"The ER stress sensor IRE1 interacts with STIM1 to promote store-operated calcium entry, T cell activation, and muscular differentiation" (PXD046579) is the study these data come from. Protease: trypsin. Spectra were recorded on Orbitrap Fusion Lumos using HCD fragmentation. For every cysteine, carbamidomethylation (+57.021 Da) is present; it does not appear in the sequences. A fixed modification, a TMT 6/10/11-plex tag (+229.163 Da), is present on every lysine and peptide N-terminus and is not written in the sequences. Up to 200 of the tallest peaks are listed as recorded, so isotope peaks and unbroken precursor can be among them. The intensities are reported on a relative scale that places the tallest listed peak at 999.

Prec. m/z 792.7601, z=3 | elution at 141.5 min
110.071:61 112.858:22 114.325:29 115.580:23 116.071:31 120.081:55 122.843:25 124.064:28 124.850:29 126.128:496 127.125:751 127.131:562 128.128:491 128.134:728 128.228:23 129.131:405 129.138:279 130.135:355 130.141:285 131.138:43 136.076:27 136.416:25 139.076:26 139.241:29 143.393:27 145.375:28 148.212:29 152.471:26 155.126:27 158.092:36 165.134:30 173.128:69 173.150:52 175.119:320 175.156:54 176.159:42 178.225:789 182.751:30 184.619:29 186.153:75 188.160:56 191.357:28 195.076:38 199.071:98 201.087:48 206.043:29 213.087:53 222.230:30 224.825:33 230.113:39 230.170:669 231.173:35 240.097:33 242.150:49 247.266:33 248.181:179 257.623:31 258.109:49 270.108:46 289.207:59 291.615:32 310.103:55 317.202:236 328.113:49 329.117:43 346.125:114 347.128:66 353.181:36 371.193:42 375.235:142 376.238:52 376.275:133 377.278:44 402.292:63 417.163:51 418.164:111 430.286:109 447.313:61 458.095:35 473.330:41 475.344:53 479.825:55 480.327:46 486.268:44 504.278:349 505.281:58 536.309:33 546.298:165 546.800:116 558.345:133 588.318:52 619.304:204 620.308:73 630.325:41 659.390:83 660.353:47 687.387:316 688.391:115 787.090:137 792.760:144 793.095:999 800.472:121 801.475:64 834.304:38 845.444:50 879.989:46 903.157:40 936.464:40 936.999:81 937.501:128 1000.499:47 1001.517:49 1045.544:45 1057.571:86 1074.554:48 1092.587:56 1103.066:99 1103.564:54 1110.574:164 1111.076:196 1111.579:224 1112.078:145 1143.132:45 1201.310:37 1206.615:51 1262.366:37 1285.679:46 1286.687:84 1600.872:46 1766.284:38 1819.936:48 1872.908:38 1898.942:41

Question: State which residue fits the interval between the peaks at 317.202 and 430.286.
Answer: With a residue mass of 113.084, leucine or isoleucine (L/I) matches the gap of 113.084.

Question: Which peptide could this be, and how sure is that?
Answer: SIQEIQELDKDDESLR [very strong, 99%]

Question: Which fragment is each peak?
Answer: 127.125 (reporter ion), 128.134 (reporter ion), 230.170 (tag ion), 127.131 (reporter ion), 126.128 (reporter ion), 128.128 (reporter ion), 129.131 (reporter ion), 130.135 (reporter ion), 504.278 (y4), 175.119 (y1), 687.387 (b4), 130.141 (reporter ion), 129.138 (reporter ion), 317.202 (b1), 619.304 (y5), 546.298 (y7 2+), 792.760 (parent 3+), 375.235 (y3), 787.090 (parent-NH3 3+), 558.345 (b3), 937.501 (b12 2+ iso1), 800.472 (b5), 546.800 (y7 2+ iso1), 688.391 (b4 iso1), 430.286 (b2), 1057.571 (b7), 659.390 (a4), 936.999 (b12 2+), 620.308 (y5 iso1), 801.475 (b5 iso1), 402.292 (a2), 289.207 (a1), 505.281 (y4 iso1), 588.318 (int(DKD)), 376.238 (y3 iso1), 1206.615 (y8), 845.444 (y12 2+), 1001.517 (b13 2+), 1074.554 (y7-NH3), 660.353 (y9 2+), 1285.679 (b9), 486.268 (y4-H2O), 131.138 (reporter ion), 371.193 (int(IQE)), 353.181 (int(IQE-H2O)), 158.092 (y1-NH3), 231.173 (tag ion iso1)

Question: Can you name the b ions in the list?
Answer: b1, b2, b3, b4, b5, b7, b9, b12 and b13.

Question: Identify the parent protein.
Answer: Rho GDP-dissociation inhibitor 1 (Arhgdia, Q99PT1), residues 34 to 49.

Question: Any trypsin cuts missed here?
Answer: 1 left uncut: after K10.